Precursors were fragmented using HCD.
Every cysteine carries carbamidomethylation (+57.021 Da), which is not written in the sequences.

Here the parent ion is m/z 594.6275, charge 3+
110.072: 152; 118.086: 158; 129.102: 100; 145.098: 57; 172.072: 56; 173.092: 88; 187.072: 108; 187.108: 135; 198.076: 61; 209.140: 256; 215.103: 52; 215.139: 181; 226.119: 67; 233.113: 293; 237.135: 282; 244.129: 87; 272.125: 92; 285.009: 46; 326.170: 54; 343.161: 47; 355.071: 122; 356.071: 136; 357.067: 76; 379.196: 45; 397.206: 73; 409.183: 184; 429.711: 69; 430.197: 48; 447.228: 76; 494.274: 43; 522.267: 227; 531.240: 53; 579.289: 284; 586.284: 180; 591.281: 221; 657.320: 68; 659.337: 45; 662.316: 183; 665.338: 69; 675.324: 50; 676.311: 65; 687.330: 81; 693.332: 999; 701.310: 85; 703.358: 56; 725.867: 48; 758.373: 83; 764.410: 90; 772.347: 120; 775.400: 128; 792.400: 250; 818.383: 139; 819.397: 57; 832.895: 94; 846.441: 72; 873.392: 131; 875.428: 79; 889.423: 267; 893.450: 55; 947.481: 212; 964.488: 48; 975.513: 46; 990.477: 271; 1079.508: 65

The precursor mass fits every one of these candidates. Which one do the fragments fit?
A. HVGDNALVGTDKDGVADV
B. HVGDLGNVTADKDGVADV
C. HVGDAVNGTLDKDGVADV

Option B: HVGDLGNVTADKDGVADV. Matched b and y ions: 9 for A, 17 for B and 11 for C.

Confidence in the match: confident
Interpreted peaks: {"110.072": "imm H", "118.086": "y1", "145.098": "internal-TA-CO", "172.072": "internal-GN", "173.092": "internal-TA", "187.072": "internal-AD", "209.140": "a2", "215.103": "y2-H2O", "233.113": "y2", "237.135": "b2", "244.129": "internal-DK", "272.125": "internal-VGD", "343.161": "internal-GDLG", "409.183": "b4", "430.197": "internal-ADKD", "447.228": "b9^2+", "494.274": "a5", "522.267": "b5", "579.289": "b6", "665.338": "a7", "675.324": "b7-H2O", "676.311": "b7-NH3", "693.332": "b7", "703.358": "y7", "764.410": "a8", "792.400": "b8", "818.383": "y8", "832.895": "b17^2+", "889.423": "y9", "893.450": "b9", "964.488": "b10", "990.477": "y10", "1079.508": "b11"}